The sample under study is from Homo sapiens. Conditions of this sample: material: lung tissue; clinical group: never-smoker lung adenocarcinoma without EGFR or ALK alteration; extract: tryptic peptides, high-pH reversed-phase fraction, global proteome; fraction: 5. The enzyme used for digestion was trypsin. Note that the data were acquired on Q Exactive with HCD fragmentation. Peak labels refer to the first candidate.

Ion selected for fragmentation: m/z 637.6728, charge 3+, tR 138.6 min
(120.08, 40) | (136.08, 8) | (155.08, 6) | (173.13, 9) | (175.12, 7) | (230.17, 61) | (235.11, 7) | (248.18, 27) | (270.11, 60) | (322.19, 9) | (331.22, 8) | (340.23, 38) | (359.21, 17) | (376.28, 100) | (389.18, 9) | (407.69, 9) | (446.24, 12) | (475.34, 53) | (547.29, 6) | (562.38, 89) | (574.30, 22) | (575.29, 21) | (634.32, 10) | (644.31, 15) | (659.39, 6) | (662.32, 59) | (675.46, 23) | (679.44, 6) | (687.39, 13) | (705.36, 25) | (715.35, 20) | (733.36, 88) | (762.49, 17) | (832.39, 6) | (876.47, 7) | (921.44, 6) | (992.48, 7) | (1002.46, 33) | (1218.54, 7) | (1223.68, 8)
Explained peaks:
y(1) +K(+229.16) 376.28
y(2) +V 475.34
y(3) +S 562.38
y(4) +L 675.46
y(5) +S 762.49
b(1) +(+229.16)-E 359.21
b(2) +S 446.24
b(3) +E 575.29
b(4) +S 662.32
b(5) +A 733.36
b(8) +PGD 1002.46
b(4)-H2O 644.31
b(5)-H2O 715.35
b(10)-H2O 1218.54
a(1) 331.22
a(3) 547.29
a(4) 634.32
a(5) 705.36
internal PG 155.08
internal FS 235.11
internal PGD 270.11
Imm-F 120.08
tag ion 230.17
Candidate: (+229.16)-ESESAPGDFSLSVK(+229.16)
Chance of being right: 0.99
Elemental formula: C78[13C]8H137N17[15N]2O29; Theoretical neutral mass: 1910.0039 Da; Precursor mass error: -3.8 ppm; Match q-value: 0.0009; Protein match: Growth factor receptor-bound protein 2 (GRB2, P62993); Protein's organism: Homo sapiens; Observed mass: 1909.997 Da; Order taken from the database: P6-D8